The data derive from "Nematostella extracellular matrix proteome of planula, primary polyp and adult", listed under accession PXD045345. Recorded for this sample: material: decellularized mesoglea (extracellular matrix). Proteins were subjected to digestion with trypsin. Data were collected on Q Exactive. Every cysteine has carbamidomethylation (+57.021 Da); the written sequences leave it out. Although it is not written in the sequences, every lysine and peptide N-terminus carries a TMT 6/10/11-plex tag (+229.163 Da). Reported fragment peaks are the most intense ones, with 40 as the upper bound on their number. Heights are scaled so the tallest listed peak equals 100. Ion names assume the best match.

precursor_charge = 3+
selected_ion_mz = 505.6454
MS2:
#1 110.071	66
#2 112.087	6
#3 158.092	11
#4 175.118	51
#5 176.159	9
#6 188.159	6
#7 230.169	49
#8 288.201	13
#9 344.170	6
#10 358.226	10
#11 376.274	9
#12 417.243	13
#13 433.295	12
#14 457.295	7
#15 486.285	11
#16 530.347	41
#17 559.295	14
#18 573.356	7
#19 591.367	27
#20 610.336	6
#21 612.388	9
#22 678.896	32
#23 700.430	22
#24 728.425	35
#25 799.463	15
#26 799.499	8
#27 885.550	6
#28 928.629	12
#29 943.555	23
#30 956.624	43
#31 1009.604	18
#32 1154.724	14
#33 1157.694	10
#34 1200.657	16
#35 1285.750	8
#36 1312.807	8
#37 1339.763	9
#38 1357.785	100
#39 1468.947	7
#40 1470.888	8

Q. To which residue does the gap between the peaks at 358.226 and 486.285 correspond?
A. Gap 128.059: glutamine (Q), residue mass 128.059.

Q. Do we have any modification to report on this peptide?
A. The answer is no.

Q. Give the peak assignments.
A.
175.118 y1
559.295 y4
1157.694 y7
358.226 b1
486.285 b2
956.624 b4
1154.724 b6
158.092 y1-17
344.170 y2-17
928.629 a4
112.087 immonium R-17
230.169 cleaved tag

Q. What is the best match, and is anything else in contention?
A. QQLKPTWR - confident, 99%

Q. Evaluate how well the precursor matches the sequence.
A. Error in ppm: +0.6 (calculated m/z 505.6451).

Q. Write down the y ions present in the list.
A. y1, y4 and y7.

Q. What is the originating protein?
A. Peptidase M20 domain-containing protein 2 (NEMVEDRAFT_v1g227851, A7RFH7), residues 211 to 218.

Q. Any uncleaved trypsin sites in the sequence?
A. There are none.